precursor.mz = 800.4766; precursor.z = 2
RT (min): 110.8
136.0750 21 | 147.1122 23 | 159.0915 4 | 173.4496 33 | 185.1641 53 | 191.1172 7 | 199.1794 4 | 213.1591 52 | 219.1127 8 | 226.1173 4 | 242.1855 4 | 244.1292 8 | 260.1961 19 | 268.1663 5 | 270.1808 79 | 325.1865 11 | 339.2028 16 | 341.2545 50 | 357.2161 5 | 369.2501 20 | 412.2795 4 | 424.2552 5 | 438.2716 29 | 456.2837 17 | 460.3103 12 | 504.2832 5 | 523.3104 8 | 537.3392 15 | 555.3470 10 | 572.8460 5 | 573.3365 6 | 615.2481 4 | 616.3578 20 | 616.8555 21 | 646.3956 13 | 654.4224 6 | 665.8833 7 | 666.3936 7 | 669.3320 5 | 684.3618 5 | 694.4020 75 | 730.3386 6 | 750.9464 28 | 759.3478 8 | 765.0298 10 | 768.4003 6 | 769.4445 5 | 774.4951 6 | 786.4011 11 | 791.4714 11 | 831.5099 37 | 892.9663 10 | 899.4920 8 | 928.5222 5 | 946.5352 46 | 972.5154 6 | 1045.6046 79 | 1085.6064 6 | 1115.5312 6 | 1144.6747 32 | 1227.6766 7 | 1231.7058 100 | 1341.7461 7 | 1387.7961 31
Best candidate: VLGVSVVDGKWSIIK (confidence 99%)
Mods: none | Molecular formula: C75H126N18O20 | Precursor error: -0.6 ppm | Protein's organism: Enterocloster citroniae | Residues whose order the peaks leave open: none
Labelled peaks:
136.0750 21 none | 147.1122 23 y_1 | 159.0915 4 imm W | 173.4496 33 none | 185.1641 53 a_2 | 191.1172 7 none | 199.1794 4 none | 213.1591 52 b_2 | 219.1127 8 none | 226.1173 4 internal GVS-H2O | 242.1855 4 a_3 | 244.1292 8 internal GVS | 260.1961 19 y_2 | 268.1663 5 none | 270.1808 79 b_3 | 325.1865 11 none | 339.2028 16 none | 341.2545 50 a_4 | 357.2161 5 internal LGVS | 369.2501 20 b_4 | 412.2795 4 none | 424.2552 5 none | 438.2716 29 b_5-H2O | 456.2837 17 b_5 | 460.3103 12 y_4 | 504.2832 5 none | 523.3104 8 y_9++ | 537.3392 15 b_6-H2O | 555.3470 10 b_6 | 572.8460 5 y_10++ | 573.3365 6 none | 615.2481 4 none | 616.3578 20 y_11++ | 616.8555 21 y_11++ iso1 | 646.3956 13 y_5 | 654.4224 6 b_7 | 665.8833 7 y_12++ | 666.3936 7 none | 669.3320 5 none | 684.3618 5 none | 694.4020 75 y_13++ | 730.3386 6 none | 750.9464 28 y_14++ | 759.3478 8 none | 765.0298 10 none | 768.4003 6 none | 769.4445 5 b_8 | 774.4951 6 y_6 | 786.4011 11 none | 791.4714 11 p-H2O++ | 831.5099 37 y_7 | 892.9663 10 none | 899.4920 8 none | 928.5222 5 y_8-H2O | 946.5352 46 y_8 | 972.5154 6 none | 1045.6046 79 y_9 | 1085.6064 6 none | 1115.5312 6 none | 1144.6747 32 y_10 | 1227.6766 7 b_12 | 1231.7058 100 y_11 | 1341.7461 7 none | 1387.7961 31 y_13

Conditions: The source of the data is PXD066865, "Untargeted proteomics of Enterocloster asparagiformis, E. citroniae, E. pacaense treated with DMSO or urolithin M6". Sample conditions: material: cell lysate; treatment: vehicle (DMSO); time: 4 h. Proteins were proteolysed with trypsin. The spectra were recorded on Orbitrap Fusion.